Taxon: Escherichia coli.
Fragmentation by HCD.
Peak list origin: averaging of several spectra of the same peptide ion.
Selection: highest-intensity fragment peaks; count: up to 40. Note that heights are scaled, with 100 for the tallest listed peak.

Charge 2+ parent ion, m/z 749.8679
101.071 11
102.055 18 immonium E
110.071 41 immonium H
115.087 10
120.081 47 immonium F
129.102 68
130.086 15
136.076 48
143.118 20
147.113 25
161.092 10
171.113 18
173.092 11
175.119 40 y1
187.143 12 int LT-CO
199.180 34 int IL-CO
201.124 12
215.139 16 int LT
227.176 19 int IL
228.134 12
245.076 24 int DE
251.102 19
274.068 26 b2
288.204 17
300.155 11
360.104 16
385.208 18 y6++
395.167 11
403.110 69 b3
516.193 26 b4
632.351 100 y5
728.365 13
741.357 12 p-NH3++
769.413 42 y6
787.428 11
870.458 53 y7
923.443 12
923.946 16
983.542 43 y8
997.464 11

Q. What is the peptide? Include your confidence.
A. (+43.01)-DDEILTHPVFNR
Confidence in the match: 99%

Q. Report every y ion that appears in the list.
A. y1, y5, y6, y7 and y8.

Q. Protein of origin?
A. Glycine dehydrogenase (decarboxylating) (gcvP, P33195), residues 470 to 481.

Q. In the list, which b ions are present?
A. b2, b3 and b4.